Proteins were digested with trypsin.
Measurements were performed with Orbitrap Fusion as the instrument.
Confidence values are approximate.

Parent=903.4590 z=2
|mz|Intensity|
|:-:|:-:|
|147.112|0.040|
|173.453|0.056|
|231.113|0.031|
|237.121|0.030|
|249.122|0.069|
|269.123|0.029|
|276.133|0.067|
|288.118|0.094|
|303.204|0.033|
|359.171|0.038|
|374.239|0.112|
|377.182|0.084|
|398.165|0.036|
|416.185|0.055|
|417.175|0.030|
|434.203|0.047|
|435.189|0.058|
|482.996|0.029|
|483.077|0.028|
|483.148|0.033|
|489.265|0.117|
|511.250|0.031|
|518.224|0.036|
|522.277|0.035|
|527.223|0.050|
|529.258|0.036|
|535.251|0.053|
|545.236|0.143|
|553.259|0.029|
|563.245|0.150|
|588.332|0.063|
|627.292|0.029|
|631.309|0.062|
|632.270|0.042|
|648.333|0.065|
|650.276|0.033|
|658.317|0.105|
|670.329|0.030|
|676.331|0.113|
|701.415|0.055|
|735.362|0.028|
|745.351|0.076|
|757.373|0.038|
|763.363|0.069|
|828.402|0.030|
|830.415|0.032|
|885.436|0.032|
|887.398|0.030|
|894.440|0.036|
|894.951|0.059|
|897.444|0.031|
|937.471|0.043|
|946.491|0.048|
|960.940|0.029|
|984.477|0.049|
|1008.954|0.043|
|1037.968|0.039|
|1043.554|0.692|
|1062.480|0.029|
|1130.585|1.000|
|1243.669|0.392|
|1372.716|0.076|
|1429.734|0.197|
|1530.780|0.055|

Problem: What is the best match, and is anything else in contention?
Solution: GAFTGEISPNMLVDAGVK, 0.99

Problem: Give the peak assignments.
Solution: [(147.112, "y1"), (231.113, "int. FT-H2O"), (249.122, "int. FT"), (276.133, "b3"), (288.118, "int. TGE"), (303.204, "y3"), (359.171, "b4-H2O"), (374.239, "y4"), (377.182, "b4"), (434.203, "b5"), (435.189, "int. FTGE"), (489.265, "y5"), (522.277, "y10²⁺"), (535.251, "a6"), (545.236, "b6-H2O"), (563.245, "b6"), (588.332, "y6"), (648.333, "a7"), (658.317, "b7-H2O"), (676.331, "b7"), (701.415, "y7"), (735.362, "a8"), (745.351, "b8-H2O"), (757.373, "y15-NH3²⁺"), (763.363, "b8"), (830.415, "y16-H2O²⁺"), (894.440, "precursor-H2O²⁺"), (894.951, "precursor-NH3²⁺"), (946.491, "y9"), (1043.554, "y10"), (1130.585, "y11"), (1243.669, "y12"), (1372.716, "y13"), (1429.734, "y14"), (1530.780, "y15")]